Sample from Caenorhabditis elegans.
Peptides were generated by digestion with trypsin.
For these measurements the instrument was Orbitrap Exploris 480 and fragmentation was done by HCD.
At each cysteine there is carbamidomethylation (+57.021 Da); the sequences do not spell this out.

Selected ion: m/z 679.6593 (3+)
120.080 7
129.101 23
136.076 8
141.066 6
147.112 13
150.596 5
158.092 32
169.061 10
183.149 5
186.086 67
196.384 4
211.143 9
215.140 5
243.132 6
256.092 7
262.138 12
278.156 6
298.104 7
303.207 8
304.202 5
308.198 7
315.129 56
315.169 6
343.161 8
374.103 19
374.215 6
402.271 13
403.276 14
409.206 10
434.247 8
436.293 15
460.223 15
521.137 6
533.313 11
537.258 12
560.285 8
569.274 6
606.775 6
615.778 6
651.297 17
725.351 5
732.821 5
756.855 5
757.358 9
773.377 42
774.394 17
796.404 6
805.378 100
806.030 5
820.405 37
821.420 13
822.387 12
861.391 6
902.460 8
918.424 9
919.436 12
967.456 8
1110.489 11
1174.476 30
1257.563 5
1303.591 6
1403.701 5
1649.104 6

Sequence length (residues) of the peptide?
It contains 17 residues.

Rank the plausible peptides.
NAELPPLKPDDM[Oxidation]QYFDK
P(correct): 99%

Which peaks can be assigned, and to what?
120.080: imm. F | 129.101: y1-18 | 136.076: imm. Y | 147.112: y1 | 158.092: a2 | 169.061: b2-17 | 183.149: internal-LP-28 | 186.086: b2 | 211.143: internal-LP | 215.140: internal-EL-28 | 243.132: internal-EL | 262.138: y2 | 298.104: b3-17 | 308.198: internal-LPP | 315.129: b3 | 409.206: y3 | 436.293: internal-PPLK | 756.855: y12^2 | 757.358: y12^2 iso1 | 773.377: y13-64^2 | 805.378: y13^2 | 1174.476: y9

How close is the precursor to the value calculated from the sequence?
Calculated m/z 679.6593 implies an error of 0.0 ppm.

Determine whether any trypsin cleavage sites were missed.
No site was missed.

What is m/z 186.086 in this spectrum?
m/z 186.086 is identified as b2, representing the first 2 residues (NA), charge 1+.

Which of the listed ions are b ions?
b2 and b3.